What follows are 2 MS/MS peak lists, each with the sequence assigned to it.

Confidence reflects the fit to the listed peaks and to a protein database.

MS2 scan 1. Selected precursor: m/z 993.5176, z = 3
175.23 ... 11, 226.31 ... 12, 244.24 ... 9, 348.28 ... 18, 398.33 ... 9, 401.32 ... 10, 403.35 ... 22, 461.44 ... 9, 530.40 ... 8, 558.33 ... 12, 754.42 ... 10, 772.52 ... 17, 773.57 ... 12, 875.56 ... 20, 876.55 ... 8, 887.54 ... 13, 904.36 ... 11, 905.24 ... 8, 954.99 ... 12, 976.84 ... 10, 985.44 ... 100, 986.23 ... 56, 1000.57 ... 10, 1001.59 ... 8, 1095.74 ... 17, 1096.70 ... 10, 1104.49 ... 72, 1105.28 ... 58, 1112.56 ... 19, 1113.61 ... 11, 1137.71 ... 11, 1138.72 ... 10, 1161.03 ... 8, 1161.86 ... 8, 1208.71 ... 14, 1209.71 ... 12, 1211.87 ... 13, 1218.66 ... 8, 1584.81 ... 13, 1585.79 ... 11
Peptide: DKSNITIPSDTPEMLQAHINALQISNK
ID confidence: almost certain
Other contenders: -
Peak annotations:
175.23 ... 11 = none, 226.31 ... 12 = none, 244.24 ... 9 = b(2)+, 348.28 ... 18 = y(3)+, 398.33 ... 9 = none, 401.32 ... 10 = none, 403.35 ... 22 = none, 461.44 ... 9 = y(4)+, 530.40 ... 8 = a(5)+, 558.33 ... 12 = b(5)+, 754.42 ... 10 = none, 772.52 ... 17 = b(7)+, 773.57 ... 12 = none, 875.56 ... 20 = none, 876.55 ... 8 = none, 887.54 ... 13 = y(8)+, 904.36 ... 11 = y(16)++, 905.24 ... 8 = none, 954.99 ... 12 = y(17)++, 976.84 ... 10 = none, 985.44 ... 100 = none, 986.23 ... 56 = none, 1000.57 ... 10 = y(9)+, 1001.59 ... 8 = y(9)+ iso1, 1095.74 ... 17 = none, 1096.70 ... 10 = none, 1104.49 ... 72 = y(20)++, 1105.28 ... 58 = none, 1112.56 ... 19 = none, 1113.61 ... 11 = none, 1137.71 ... 11 = y(10)+, 1138.72 ... 10 = none, 1161.03 ... 8 = y(21)++, 1161.86 ... 8 = none, 1208.71 ... 14 = y(11)+, 1209.71 ... 12 = y(11)+ iso1, 1211.87 ... 13 = none, 1218.66 ... 8 = none, 1584.81 ... 13 = none, 1585.79 ... 11 = none

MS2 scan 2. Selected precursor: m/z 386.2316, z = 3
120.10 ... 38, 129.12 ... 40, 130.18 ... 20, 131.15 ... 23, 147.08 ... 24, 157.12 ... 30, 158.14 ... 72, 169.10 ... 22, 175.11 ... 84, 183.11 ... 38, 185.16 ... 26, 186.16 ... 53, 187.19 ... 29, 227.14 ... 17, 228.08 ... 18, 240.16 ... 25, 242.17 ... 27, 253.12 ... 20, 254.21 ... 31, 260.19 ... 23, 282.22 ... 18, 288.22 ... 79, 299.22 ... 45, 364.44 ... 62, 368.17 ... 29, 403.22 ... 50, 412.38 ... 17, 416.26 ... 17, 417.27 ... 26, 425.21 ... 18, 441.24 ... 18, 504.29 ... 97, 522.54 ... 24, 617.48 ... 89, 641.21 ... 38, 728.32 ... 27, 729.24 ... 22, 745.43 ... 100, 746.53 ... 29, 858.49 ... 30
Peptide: INALQISNKR
ID confidence: almost certain
Other contenders: -
Peak annotations:
120.10 ... 38 = none, 129.12 ... 40 = none, 130.18 ... 20 = none, 131.15 ... 23 = none, 147.08 ... 24 = none, 157.12 ... 30 = y(1)-H2O+, 158.14 ... 72 = y(1)-NH3+, 169.10 ... 22 = none, 175.11 ... 84 = y(1)+, 183.11 ... 38 = none, 185.16 ... 26 = none, 186.16 ... 53 = none, 187.19 ... 29 = none, 227.14 ... 17 = none, 228.08 ... 18 = b(2)+, 240.16 ... 25 = none, 242.17 ... 27 = none, 253.12 ... 20 = none, 254.21 ... 31 = none, 260.19 ... 23 = none, 282.22 ... 18 = b(3)-NH3+, 288.22 ... 79 = none, 299.22 ... 45 = b(3)+, 364.44 ... 62 = none, 368.17 ... 29 = none, 403.22 ... 50 = none, 412.38 ... 17 = b(4)+, 416.26 ... 17 = none, 417.27 ... 26 = y(3)+, 425.21 ... 18 = none, 441.24 ... 18 = none, 504.29 ... 97 = y(4)+, 522.54 ... 24 = y(9)++, 617.48 ... 89 = y(5)+, 641.21 ... 38 = none, 728.32 ... 27 = none, 729.24 ... 22 = none, 745.43 ... 100 = y(6)+, 746.53 ... 29 = y(6)+ iso1, 858.49 ... 30 = y(7)+

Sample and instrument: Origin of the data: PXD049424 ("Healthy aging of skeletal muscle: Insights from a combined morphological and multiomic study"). The sample is from Homo sapiens. The sample: material: skeletal muscle biopsy; clinical group: healthy (no neuromuscular disorder); extract: whole tissue protein lysate, tryptic digest. Proteins were digested with trypsin. MS/MS on Orbitrap Fusion Lumos, fragmentation by HCD. Expect fragment mass errors of up to 0.5 m/z.